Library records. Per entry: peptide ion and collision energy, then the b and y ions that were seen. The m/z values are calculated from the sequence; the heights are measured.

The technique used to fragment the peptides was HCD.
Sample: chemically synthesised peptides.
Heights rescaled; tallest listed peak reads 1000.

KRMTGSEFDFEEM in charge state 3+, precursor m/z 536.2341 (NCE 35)
150.058: 1000 (y1)
279.101: 53 (y2)
285.203: 19 (b2)
331.176: 10 (b6 2+)
395.697: 77 (b7 2+)
408.144: 4 (y3)
416.244: 12 (b3)
469.232: 90 (b8 2+)
517.292: 18 (b4)
526.745: 630 (b9 2+)
574.313: 24 (b5)
600.279: 156 (b10 2+)
661.345: 22 (b6)
664.801: 137 (b11 2+)
729.322: 40 (b12 2+)
790.388: 97 (b7)
937.456: 49 (b8)
1052.483: 178 (b9)
1199.551: 18 (b10)

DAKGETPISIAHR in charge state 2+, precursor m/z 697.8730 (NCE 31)
175.119: 181 (y1)
187.071: 35 (b2)
312.178: 78 (y2)
315.166: 88 (b3)
372.188: 160 (b4)
383.215: 166 (y3)
397.238: 40 (y7 2+)
447.761: 23 (y8 2+)
496.299: 26 (y4)
501.230: 178 (b5)
540.793: 40 (y10 2+)
583.331: 167 (y5)
602.278: 204 (b6)
604.841: 529 (y11 2+)
640.359: 268 (y12 2+)
696.415: 42 (y6)
793.468: 1000 (y7)
812.415: 41 (b8)
894.516: 447 (y8)
1023.558: 188 (y9)
1080.580: 924 (y10)
1220.627: 43 (b12)

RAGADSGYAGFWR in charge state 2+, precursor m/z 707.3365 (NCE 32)
175.119: 434 (y1)
356.204: 48 (b4)
361.198: 26 (y2)
425.196: 32 (b9 2+)
453.707: 48 (b10 2+)
471.231: 968 (b5)
472.225: 153 (y8 2+)
508.267: 25 (y3)
565.288: 51 (y4)
615.284: 60 (b7)
620.281: 57 (b12 2+)
636.325: 31 (y5)
778.348: 114 (b8)
849.385: 124 (b9)
856.410: 75 (y7)
906.406: 248 (b10)
943.442: 1000 (y8)
1053.475: 374 (b11)
1058.469: 59 (y9)
1186.528: 124 (y11)
1239.554: 136 (b12)
1257.565: 242 (y12)

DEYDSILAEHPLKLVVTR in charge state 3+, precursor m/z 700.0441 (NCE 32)
175.119: 61 (y1)
245.077: 862 (b2)
276.167: 48 (y2)
375.235: 85 (y3)
408.140: 93 (b3)
463.313: 94 (y8 2+)
474.303: 84 (y4)
523.167: 70 (b4)
531.843: 297 (y9 2+)
587.388: 137 (y5)
596.364: 85 (y10 2+)
610.199: 83 (b5)
631.883: 414 (y11 2+)
688.425: 960 (y12 2+)
715.482: 83 (y6)
744.967: 321 (y13 2+)
788.483: 612 (y14 2+)
828.567: 69 (y7)
845.996: 802 (y15 2+)
925.619: 1000 (y8)
927.528: 649 (y16 2+)
1062.678: 214 (y9)
1191.721: 101 (y10)
1262.758: 121 (y11)
1375.842: 54 (y12)

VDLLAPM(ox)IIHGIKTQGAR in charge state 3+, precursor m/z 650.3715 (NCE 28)
175.119: 17 (y1)
215.103: 120 (b2)
328.187: 289 (b3)
441.271: 48 (b4)
512.308: 44 (b5)
532.284: 31 (y5)
597.359: 33 (y11 2+)
660.379: 31 (y6)
670.877: 16 (y12 2+)
719.403: 1000 (y13 2+)
754.922: 674 (y14 2+)
811.464: 258 (y15 2+)
830.484: 76 (y8)
852.479: 14 (b16 2+)
868.006: 125 (y16 2+)
925.519: 102 (y17 2+)
967.543: 74 (y9)
1080.627: 15 (y10)

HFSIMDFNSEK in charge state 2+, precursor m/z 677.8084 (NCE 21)
147.113: 55 (y1)
276.155: 13 (y2)
285.135: 944 (b2)
363.187: 29 (y3)
372.167: 85 (b3)
477.230: 16 (y4)
485.251: 88 (b4)
609.279: 53 (y10 2+)
616.291: 48 (b5)
624.299: 213 (y5)
731.318: 147 (b6)
739.326: 74 (y6)
870.366: 146 (y7)
878.387: 14 (b7)
983.450: 117 (y8)
992.429: 37 (b8)
1070.482: 1000 (y9)
1079.462: 15 (b9)
1217.551: 359 (y10)

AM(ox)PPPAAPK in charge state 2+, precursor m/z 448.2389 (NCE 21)
147.113: 1 (y1)
219.080: 331 (b2)
244.166: 7 (y2)
290.676: 2 (y6 2+)
316.133: 2 (b3)
339.203: 351 (y7 2+)
412.720: 21 (y8 2+)
483.293: 10 (y5)
580.345: 30 (y6)
652.312: 3 (b7)
677.398: 1000 (y7)

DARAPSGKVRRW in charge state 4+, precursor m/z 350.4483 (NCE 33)
172.090: 327 (b3 2+)
187.071: 56 (b2)
205.097: 23 (y1)
207.608: 86 (b4 2+)
248.826: 2 (y5 3+)
256.135: 93 (b5 2+)
267.833: 34 (y6 3+)
299.651: 6 (b6 2+)
329.195: 225 (y8 3+)
343.172: 906 (b3)
352.874: 7 (y9 3+)
372.735: 77 (y5 2+)
401.246: 601 (y6 2+)
404.907: 312 (y10 3+)
414.210: 356 (b4)
428.586: 409 (y11 3+)
441.743: 12 (b9 2+)
444.762: 1000 (y7 2+)
493.288: 236 (y8 2+)
528.807: 58 (y9 2+)

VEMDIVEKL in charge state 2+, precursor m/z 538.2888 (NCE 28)
132.102: 43 (y1)
229.118: 708 (b2)
260.197: 152 (y2)
360.159: 76 (b3)
389.239: 198 (y3)
424.233: 44 (y7 2+)
475.186: 82 (b4)
488.308: 175 (y4)
588.270: 129 (b5)
601.392: 128 (y5)
716.419: 215 (y6)
847.459: 1000 (y7)
976.502: 333 (y8)

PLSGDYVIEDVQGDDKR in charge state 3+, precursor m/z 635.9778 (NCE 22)
175.119: 31 (y1)
211.144: 287 (b2)
298.176: 43 (b3)
303.214: 156 (y2)
359.678: 23 (y6 2+)
409.212: 45 (y7 2+)
466.725: 18 (y8 2+)
470.225: 36 (b5)
531.247: 24 (y9 2+)
587.789: 55 (y10 2+)
590.289: 91 (y5)
633.288: 39 (b6)
637.323: 225 (y11 2+)
718.348: 78 (y6)
718.854: 43 (y12 2+)
732.356: 87 (b7)
804.879: 86 (y14 2+)
817.416: 35 (y7)
845.440: 65 (b8)
848.395: 1000 (y15 2+)
904.937: 184 (y16 2+)
932.443: 32 (y8)
1061.486: 37 (y9)
1089.510: 62 (b10)
1174.570: 24 (y10)

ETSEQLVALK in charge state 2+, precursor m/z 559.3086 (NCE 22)
147.113: 446 (y1)
231.098: 213 (b2)
260.197: 293 (y2)
331.234: 1000 (y3)
400.747: 44 (y7 2+)
430.302: 366 (y4)
444.263: 215 (y8 2+)
494.787: 81 (y9 2+)
543.386: 439 (y5)
671.445: 349 (y6)
787.383: 81 (b7)
800.488: 126 (y7)
887.520: 470 (y8)

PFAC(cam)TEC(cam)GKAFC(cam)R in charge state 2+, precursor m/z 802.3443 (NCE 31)
175.119: 258 (y1)
245.128: 683 (b2)
316.166: 429 (b3)
335.150: 129 (y2)
476.196: 160 (b4)
482.218: 204 (y3)
553.255: 465 (y4)
564.750: 177 (y9 2+)
577.244: 110 (b5)
644.765: 376 (y10 2+)
680.284: 1000 (y11 2+)
738.372: 724 (y6)
753.818: 520 (y12 2+)
898.402: 526 (y7)
1027.445: 469 (y8)
1128.492: 542 (y9)
1288.523: 579 (y10)
1359.560: 705 (y11)

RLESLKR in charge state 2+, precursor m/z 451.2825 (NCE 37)
175.119: 1000 (y1)
399.235: 52 (b3)
503.330: 65 (y4)
599.351: 163 (b5)
632.373: 93 (y5)
727.446: 240 (b6)
745.457: 191 (y6)